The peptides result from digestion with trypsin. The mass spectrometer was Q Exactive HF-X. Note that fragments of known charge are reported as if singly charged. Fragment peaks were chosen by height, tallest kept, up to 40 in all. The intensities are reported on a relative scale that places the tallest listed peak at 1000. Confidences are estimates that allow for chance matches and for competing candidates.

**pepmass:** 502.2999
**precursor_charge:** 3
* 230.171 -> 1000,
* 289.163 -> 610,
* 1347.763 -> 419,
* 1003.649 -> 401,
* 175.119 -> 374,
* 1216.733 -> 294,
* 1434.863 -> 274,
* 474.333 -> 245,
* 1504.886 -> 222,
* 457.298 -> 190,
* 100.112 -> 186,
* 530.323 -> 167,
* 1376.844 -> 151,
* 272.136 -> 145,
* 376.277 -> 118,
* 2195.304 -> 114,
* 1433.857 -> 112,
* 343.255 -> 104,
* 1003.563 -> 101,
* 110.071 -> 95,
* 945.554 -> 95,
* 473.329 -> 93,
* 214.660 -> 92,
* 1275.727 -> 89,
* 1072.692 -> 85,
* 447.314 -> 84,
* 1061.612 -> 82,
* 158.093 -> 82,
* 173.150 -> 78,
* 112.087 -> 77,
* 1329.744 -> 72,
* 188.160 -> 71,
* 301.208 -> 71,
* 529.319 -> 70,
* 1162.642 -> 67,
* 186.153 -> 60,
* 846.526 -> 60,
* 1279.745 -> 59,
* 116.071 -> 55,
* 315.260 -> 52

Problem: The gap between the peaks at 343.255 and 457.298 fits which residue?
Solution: The observed gap, 114.043, agrees with the residue mass of asparagine (N), 114.043.

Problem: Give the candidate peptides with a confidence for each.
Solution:
#1 (tmt)-LNISSK(tmt)DNR	firm, 99%

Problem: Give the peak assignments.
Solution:
- 230.171: cleaved tag
- 289.163: y2
- 175.119: y1
- 1216.733: b7
- 1504.886: precursor
- 457.298: b2
- 272.136: y2-NH3
- 343.255: b1
- 158.093: y1-NH3
- 112.087: Imm-R-NH3
- 1162.642: y8
- 315.260: a1

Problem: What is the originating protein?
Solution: Transcriptional regulator ATRX (ATRX, P46100), residues 563 to 571.